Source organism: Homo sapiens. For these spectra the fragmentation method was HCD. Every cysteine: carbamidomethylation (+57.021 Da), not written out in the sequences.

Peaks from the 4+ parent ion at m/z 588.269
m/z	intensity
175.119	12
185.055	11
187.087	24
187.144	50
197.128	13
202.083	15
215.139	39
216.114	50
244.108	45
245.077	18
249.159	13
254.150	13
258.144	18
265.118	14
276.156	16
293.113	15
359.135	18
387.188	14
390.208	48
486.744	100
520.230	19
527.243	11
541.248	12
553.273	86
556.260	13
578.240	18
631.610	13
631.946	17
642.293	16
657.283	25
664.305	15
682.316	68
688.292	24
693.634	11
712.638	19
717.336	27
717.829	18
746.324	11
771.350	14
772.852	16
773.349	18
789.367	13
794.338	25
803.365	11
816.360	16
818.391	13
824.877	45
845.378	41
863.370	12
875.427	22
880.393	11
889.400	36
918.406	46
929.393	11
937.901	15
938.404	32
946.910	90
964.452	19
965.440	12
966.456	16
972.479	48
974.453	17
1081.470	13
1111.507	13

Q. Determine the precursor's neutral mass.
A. Applying (m/z − 1.00728) × 4 yields 2349.047 Da.

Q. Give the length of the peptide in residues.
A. Residue count: 20.

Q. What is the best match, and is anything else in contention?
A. LTGWDESQANHFAVHHDEEK (confidence 99%)

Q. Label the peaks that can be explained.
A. 946.91 = y_16++, 187.14 = a_2, 824.88 = y_14++, 215.14 = b_2, 889.40 = y_15++, 938.40 = y_16-NH3++, 717.34 = y_12++, 794.34 = y_6, 657.28 = y_5, 964.45 = y_8, 712.64 = y_18+++, 520.23 = y_4, 359.14 = internal GWD, 258.14 = y_2-H2O, 773.35 = y_13-NH3++ isotope, 631.95 = y_16+++ isotope, 816.36 = y_14-NH3++, 772.85 = y_13-NH3++, 276.16 = y_2, 937.90 = y_16-H2O++, 387.19 = y_3-H2O, 631.61 = y_16+++, 556.26 = y_9++, 1111.51 = y_9, 197.13 = b_2-H2O, 254.15 = b_3-H2O, 693.63 = y_17+++, 746.32 = y_19+++, 880.39 = y_15-H2O++

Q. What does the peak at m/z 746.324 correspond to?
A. The peak at m/z 746.324 is the ion y_19+++, which here means the last 19 residues (TGWDESQANHFAVHHDEEK), charge 3+.

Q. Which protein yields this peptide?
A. NADPH oxidase 2 (CYBB, P04839), residues 480 to 499.

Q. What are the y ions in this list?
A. y2, y4, y5, y6, y8, y9, y12, y14, y15, y16, y17, y18 and y19.